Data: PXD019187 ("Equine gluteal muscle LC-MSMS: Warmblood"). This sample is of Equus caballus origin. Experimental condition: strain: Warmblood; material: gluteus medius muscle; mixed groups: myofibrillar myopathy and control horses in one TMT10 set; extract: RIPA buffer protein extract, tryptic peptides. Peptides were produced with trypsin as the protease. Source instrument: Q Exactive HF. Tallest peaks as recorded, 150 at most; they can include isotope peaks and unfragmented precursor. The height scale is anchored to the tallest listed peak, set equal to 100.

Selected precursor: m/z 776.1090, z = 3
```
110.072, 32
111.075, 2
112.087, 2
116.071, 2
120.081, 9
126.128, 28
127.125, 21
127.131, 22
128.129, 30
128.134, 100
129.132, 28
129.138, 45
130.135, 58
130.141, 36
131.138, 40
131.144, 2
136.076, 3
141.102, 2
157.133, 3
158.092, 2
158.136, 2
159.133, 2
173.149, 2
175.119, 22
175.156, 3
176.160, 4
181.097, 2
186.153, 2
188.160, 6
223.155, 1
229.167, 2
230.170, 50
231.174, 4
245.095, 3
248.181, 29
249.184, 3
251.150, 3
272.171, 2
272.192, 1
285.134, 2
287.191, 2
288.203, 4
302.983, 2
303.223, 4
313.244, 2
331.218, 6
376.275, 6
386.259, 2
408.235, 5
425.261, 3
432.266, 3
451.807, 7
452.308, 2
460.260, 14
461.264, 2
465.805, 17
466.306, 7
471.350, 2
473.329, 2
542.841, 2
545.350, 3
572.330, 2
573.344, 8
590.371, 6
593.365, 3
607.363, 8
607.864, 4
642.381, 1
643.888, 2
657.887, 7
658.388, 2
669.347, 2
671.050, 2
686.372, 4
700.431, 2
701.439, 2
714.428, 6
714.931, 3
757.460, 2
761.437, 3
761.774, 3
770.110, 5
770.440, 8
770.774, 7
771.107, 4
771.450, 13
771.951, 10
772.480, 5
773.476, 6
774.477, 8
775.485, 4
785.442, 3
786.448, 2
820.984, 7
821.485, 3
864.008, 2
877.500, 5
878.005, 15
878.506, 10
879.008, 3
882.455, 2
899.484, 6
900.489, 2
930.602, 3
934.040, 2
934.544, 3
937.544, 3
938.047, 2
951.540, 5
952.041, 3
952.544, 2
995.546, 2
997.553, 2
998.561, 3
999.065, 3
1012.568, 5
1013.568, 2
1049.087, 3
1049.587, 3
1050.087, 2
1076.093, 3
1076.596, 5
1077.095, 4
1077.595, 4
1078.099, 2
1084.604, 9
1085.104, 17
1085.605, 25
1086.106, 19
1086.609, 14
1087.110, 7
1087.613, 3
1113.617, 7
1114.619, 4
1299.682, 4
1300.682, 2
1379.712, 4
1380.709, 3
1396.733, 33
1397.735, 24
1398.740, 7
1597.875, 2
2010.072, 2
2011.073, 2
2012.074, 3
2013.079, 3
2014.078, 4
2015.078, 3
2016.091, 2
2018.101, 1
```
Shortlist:
1) (+229.16)-TELK(+229.16)PGETLNVNFHLR, 0.99
PTMs: a TMT 6/10/11-plex tag on the N-terminus and a TMT 6/10/11-plex tag on K4; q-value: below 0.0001; Protein: Complement C3 (C3, A0A9L0RG95); Observed mass: 2325.305 Da
Annotation: imm. H (110.072) | imm. H iso1 (111.075) | imm. R-17 (112.087) | imm. F (120.081) | reporter (126.128) | reporter (127.125) | reporter (127.131) | reporter (128.129) | reporter (128.134) | reporter (129.132) | reporter (129.138) | reporter (130.135) | reporter (130.141) | reporter (131.138) | reporter (131.144) | y1-17 (158.092) | y1 (175.119) | HL-28 internal (223.155) | tag ion (230.170) | tag ion iso1 (231.174) | HL internal (251.150) | FH internal (285.134) | y2 (288.203) | a1 (303.223) | b1 (331.218) | y3-17 (408.235) | y3 (425.261) | a2 (432.266) | b2 (460.260) | b2 iso1 (461.264) | b4^2+ (465.805) | b4^2+ iso1 (466.306) | LK(+229.16) internal (471.350) | b6^2+ (542.841) | a3 (545.350) | y4 (572.330) | b3 (573.344) | b7^2+ (607.363) | b7^2+ iso1 (607.864) | b8^2+ (657.887) | b8^2+ iso1 (658.388) | y5-17 (669.347) | y5 (686.372) | b9^2+ (714.428) | b9^2+ iso1 (714.931) | p-18^3+ (770.110) | p-17^3+ (770.440) | p-17^3+ iso1 (770.774) | p-17^3+ iso2 (771.107) | b10^2+ (771.450) | b10^2+ iso1 (771.951) | y6 (785.442) | y6 iso1 (786.448) | b11^2+ (820.984) | b11^2+ iso1 (821.485) | y13^2+ (877.500) | b12^2+ (878.005) | b12^2+ iso1 (878.506) | b12^2+ iso2 (879.008) | y7-17 (882.455) | y7 (899.484) | y7 iso1 (900.489) | b4 (930.602) | y14^2+ (934.040) | y14^2+ iso1 (934.544) | b13^2+ (951.540) | b13^2+ iso1 (952.041) | b13^2+ iso2 (952.544) | y8-17 (995.546) | y15^2+ (998.561) | y15^2+ iso1 (999.065) | y8 (1012.568) | y8 iso1 (1013.568) | y9 (1113.617) | y9 iso1 (1114.619) | y11 (1299.682) | y11 iso1 (1300.682) | y12-17 (1379.712) | y12-17 iso1 (1380.709) | y12 (1396.733) | y12 iso1 (1397.735) | y12 iso2 (1398.740)